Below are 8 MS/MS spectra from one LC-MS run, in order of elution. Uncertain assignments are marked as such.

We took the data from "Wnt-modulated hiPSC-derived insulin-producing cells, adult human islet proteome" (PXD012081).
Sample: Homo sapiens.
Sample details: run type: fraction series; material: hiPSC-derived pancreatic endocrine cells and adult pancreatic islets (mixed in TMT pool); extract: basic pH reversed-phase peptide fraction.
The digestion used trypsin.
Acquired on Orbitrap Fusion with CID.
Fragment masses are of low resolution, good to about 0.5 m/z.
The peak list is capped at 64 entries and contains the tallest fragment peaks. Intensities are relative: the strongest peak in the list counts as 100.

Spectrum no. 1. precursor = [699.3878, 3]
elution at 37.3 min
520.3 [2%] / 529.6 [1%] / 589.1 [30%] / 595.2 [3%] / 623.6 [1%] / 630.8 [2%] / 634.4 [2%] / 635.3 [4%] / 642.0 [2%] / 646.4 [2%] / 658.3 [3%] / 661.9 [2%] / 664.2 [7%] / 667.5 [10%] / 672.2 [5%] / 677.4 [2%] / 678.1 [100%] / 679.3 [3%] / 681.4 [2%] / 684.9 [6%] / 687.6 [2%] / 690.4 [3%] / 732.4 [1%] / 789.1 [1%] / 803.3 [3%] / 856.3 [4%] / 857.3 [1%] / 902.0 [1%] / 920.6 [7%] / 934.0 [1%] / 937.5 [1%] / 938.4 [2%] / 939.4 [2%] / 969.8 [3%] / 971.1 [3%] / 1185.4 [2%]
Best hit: [TMT6plex]-AVEEM[Oxidation]N[Deamidated]GK[TMT6plex]EISGK[TMT6plex] [95%]
PTMs: a TMT 6/10/11-plex tag on the N-terminus, oxidation on M5, deamidation on N6, a TMT 6/10/11-plex tag on K8 and a TMT 6/10/11-plex tag on K13
Matched intensity: 22%
Measured neutral mass: 2095.142 Da
Fragment ions: 589.1 y7++, 658.3 b4+, 667.5 b8++, 920.6 b6+

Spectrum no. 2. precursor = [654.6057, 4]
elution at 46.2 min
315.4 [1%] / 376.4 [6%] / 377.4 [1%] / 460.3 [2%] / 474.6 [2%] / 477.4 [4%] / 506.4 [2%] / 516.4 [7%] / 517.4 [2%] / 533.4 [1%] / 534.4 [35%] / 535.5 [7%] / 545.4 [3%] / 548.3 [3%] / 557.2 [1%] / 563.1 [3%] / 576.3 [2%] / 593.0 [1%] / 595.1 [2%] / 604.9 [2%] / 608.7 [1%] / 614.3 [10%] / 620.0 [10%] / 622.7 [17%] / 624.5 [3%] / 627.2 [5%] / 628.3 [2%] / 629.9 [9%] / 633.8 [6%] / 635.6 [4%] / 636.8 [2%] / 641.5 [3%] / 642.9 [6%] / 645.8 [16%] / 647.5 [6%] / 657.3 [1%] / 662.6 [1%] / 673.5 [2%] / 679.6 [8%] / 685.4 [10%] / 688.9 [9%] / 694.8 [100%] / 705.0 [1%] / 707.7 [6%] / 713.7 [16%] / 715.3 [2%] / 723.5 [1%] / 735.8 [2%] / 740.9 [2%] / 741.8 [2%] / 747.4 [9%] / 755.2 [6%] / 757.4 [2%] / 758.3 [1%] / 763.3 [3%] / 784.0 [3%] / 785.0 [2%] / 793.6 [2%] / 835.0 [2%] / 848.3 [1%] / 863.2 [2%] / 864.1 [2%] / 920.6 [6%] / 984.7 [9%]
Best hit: [TMT6plex]-M[Oxidation]REIVHIQAGQC[Carbamidomethyl]GNQIGTK[TMT6plex] as its M+1 isotope [98%]
PTMs: a TMT 6/10/11-plex tag on the N-terminus, oxidation on M1, carbamidomethylation on C12 and a TMT 6/10/11-plex tag on K19
Matched intensity: 53%
Measured neutral mass: 2614.394 Da (M+1 peak)
Fragment ions: 376.4 y1+, 460.3 y2-NH3+, 477.4 y2+, 506.4 b6++, 534.4 y3+, 535.5 y3+ isotope, 563.1 b7++, 614.3 y15+++ or b14+++, 647.5 y4+, 694.8 y17+++ or b16+++, 713.7 b17+++, 747.4 b18+++ or a4+, 755.2 b11++, 984.7 b15++

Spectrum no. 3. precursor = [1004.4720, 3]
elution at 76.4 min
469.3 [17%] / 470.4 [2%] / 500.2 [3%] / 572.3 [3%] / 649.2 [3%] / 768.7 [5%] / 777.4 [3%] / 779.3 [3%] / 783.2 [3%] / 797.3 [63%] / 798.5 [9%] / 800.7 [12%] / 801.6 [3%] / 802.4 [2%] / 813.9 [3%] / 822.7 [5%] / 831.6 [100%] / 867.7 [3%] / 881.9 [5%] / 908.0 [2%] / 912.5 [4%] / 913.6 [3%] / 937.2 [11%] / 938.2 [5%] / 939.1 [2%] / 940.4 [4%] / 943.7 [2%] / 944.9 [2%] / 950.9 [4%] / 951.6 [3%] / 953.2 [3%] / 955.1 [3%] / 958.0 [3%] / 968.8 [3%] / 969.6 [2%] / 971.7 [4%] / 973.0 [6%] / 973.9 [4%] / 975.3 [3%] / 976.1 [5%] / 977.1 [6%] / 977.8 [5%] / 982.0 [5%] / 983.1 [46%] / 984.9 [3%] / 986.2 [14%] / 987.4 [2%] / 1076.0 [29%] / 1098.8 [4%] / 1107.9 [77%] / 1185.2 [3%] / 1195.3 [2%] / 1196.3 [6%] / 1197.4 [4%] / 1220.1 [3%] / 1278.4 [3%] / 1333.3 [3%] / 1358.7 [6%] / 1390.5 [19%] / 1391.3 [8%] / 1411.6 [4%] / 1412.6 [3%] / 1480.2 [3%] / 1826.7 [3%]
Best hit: [TMT6plex]-NRQPPDSGPM[Oxidation]C[Carbamidomethyl]DLLWSDPQPQN[Deamidated]GR [75%]; alternatively [TMT6plex]-NRQPPDSGP[Oxidation]MC[Carbamidomethyl]DLLWSDPQPQN[Deamidated]GR [5%]
The doubt is over which residue is modified.
Measured neutral mass: 3010.394 Da
Fragment ions for the leading candidate: 469.3 b6++, 500.2 b2+, 572.3 y5+, 779.3 y7-H2O+, 797.3 y7+, 798.5 y7+ isotope, 800.7 b12++, 912.5 y8+, 937.2 b6+, 938.2 b6+ isotope, 986.2 y17-NH3++, 1107.9 b17++, 1333.3 b21++, 1390.5 b22++, 1411.6 y12+, 1412.6 y12+ isotope, 1826.7 b14+

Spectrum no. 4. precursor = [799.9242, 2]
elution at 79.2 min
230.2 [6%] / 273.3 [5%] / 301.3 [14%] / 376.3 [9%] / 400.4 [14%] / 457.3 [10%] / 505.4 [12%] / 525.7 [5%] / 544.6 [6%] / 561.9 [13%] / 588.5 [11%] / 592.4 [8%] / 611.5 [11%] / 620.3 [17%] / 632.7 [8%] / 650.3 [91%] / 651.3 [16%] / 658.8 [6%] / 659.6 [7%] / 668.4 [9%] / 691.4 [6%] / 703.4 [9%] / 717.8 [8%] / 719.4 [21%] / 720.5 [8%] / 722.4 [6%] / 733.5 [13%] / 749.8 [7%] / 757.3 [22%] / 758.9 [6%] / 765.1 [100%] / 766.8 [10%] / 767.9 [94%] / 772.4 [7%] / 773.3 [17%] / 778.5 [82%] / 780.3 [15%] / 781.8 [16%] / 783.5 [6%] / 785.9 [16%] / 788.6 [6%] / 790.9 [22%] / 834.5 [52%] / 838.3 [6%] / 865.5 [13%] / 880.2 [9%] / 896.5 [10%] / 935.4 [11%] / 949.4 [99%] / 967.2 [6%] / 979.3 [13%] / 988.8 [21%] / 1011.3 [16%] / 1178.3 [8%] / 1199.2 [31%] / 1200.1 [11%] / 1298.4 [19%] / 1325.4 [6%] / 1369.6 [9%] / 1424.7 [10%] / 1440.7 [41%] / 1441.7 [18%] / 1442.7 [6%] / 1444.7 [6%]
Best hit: [TMT6plex]-AVGYVDDTQFVR [99%]
PTMs: a TMT 6/10/11-plex tag on the N-terminus
Matched intensity: 49%
Measured neutral mass: 1597.834 Da
Fragment ions: 273.3 a1+, 301.3 b1+, 400.4 b2+, 457.3 b3+, 592.4 a4+, 620.3 b4+, 650.3 y5+, 651.3 y5+ isotope, 691.4 a5+, 719.4 b5+, 720.5 b5+ isotope, 765.1 y6+, 790.9 precursor-H2O++, 834.5 b6+, 880.2 y7+, 949.4 b7+, 979.3 y8+, 1199.2 y10+, 1200.1 y10+ isotope, 1298.4 y11+, 1325.4 b10+, 1424.7 b11+

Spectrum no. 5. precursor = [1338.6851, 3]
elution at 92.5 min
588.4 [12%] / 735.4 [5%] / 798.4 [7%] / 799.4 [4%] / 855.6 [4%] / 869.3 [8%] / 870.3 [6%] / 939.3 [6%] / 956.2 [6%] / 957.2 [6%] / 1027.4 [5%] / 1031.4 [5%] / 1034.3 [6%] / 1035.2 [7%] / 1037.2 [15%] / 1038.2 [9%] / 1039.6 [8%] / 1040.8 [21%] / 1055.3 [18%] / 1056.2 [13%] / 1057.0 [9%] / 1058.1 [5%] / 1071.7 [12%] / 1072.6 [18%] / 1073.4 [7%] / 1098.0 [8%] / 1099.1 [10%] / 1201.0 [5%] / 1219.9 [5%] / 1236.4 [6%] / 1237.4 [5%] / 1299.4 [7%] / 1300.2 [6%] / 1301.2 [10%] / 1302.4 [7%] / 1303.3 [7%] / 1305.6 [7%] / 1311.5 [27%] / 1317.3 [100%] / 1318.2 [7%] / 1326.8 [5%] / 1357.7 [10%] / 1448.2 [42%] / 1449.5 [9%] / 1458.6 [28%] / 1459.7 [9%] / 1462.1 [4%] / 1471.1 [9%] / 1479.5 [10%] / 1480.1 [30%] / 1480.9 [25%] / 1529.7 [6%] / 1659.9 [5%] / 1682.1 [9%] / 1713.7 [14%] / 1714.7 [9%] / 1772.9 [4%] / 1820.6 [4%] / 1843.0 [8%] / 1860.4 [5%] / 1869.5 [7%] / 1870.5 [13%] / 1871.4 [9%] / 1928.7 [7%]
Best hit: [TMT6plex]-TVGTPIASVPGSTNTGTVPGSEK[TMT6plex]DSDSM[Oxidation]ETEEK[TMT6plex] as its M+2 isotope [75%]
Measured neutral mass: 4013.033 Da (M+2 peak)
Fragment ions: 588.4 b4+, 735.4 y4+, 798.4 b6+, 799.4 b6+ isotope, 1201.0 y18++, 1479.5 y24++, 1772.9 y11+

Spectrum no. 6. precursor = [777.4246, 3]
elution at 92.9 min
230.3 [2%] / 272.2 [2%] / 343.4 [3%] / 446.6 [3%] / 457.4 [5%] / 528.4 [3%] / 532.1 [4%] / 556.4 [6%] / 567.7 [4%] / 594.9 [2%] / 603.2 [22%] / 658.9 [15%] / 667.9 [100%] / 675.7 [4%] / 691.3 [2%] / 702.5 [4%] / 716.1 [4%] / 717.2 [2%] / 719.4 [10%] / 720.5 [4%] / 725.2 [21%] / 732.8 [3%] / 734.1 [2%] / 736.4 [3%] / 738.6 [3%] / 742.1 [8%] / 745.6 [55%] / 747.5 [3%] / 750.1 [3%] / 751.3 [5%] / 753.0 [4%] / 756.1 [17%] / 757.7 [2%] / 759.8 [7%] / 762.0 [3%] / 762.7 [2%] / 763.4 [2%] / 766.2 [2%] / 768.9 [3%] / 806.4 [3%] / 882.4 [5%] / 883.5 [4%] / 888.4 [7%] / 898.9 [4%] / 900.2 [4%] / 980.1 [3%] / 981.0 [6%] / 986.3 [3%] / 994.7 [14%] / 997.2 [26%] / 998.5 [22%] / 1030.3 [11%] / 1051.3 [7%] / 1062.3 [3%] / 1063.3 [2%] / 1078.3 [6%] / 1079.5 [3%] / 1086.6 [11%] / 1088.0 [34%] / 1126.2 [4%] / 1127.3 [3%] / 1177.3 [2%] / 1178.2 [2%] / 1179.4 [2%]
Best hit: [TMT6plex]-INVYYN[Deamidated]EAAGNK[TMT6plex]YVPR [75%]; alternatively [TMT6plex]-INVYYNEAAGN[Deamidated]K[TMT6plex]YVPR [20%]
The doubt is over which residue is modified.
Measured neutral mass: 2329.252 Da
Fragment ions for the leading candidate: 272.2 y2+, 343.4 b1+, 457.4 b2+, 556.4 b3+, 603.2 y9++, 667.9 y10++, 702.5 b4-NH3+, 719.4 b4+, 725.2 y11++, 806.4 y12++, 882.4 b5+, 898.9 b12++, 994.7 y15++, 997.2 b6+, 1030.3 b14++

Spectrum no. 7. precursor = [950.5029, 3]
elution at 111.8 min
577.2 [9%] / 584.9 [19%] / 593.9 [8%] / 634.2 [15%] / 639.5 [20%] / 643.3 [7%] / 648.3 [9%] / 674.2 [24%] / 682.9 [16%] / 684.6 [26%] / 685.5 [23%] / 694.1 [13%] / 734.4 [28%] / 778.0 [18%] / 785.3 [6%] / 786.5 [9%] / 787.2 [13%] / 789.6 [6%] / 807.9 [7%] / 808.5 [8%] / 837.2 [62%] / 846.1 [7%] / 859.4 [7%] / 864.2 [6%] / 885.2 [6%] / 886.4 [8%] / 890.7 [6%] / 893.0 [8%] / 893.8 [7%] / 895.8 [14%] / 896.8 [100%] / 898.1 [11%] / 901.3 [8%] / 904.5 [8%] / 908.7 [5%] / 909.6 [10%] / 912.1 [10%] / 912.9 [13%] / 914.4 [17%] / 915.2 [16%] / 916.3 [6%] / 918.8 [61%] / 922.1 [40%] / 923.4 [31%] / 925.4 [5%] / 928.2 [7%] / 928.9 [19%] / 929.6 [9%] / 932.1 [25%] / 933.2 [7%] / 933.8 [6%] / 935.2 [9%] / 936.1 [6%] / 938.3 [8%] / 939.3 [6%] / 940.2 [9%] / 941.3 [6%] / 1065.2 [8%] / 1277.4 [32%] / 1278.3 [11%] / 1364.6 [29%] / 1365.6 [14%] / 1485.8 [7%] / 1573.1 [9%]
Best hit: [TMT6plex]-IGHTGYLNTVTVSPDGSLC[Carbamidomethyl]ASGGK[TMT6plex] [90%]
PTMs: a TMT 6/10/11-plex tag on the N-terminus, carbamidomethylation on C19 and a TMT 6/10/11-plex tag on K24
Matched intensity: 28%
Measured neutral mass: 2848.487 Da
Fragment ions: 577.2 y4+, 593.9 b9++, 639.5 y11++, 643.3 b10++, 648.3 y5+, 682.9 y12++, 694.1 b11++, 734.4 b12-H2O++, 778.0 b13-H2O++, 787.2 b13++, 808.5 y6+, 893.0 b15++, 904.5 y7-NH3+, 940.2 y17++, 1277.4 y11+, 1278.3 y11+ isotope, 1364.6 y12+, 1365.6 y12+ isotope, 1485.8 b12+, 1573.1 b13+

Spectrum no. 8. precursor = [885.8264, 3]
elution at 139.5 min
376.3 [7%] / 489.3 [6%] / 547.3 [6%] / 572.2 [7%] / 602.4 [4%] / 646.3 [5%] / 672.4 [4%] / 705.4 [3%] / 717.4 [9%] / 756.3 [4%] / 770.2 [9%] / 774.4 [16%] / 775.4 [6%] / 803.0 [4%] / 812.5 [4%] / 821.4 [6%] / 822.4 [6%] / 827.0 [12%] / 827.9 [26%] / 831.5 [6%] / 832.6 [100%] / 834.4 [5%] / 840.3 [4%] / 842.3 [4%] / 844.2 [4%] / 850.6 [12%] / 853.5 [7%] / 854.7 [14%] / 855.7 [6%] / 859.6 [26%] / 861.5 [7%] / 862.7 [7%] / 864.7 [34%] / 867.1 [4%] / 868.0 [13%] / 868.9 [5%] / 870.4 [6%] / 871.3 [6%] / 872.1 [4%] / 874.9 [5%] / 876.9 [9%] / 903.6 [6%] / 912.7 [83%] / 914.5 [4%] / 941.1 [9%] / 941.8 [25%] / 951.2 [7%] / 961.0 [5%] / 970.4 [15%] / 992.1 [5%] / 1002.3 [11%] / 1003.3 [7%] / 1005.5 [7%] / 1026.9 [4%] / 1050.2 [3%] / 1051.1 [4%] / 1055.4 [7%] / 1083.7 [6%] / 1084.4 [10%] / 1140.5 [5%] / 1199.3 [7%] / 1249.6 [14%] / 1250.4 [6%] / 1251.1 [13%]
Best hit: [TMT6plex]-STEVAN[Deamidated]GYK[TMT6plex]EDIDTALLK[TMT6plex] [90%]
PTMs: a TMT 6/10/11-plex tag on the N-terminus, deamidation on N6, a TMT 6/10/11-plex tag on K9 and a TMT 6/10/11-plex tag on K18
Matched intensity: 53%
Measured neutral mass: 2654.457 Da
Fragment ions: 376.3 y1+, 489.3 y2+, 547.3 b3+, 602.4 y3+, 646.3 b4+, 705.4 b9++, 717.4 b5+, 770.2 b10++, 774.4 y5+, 775.4 y5+ isotope, 827.9 b11++, 832.6 b6+, 912.7 y12++, 941.8 b13++, 970.4 y13++, 992.1 b14++, 1002.3 y7+, 1003.3 y7+ isotope, 1005.5 y14++, 1084.4 b16++, 1140.5 b17++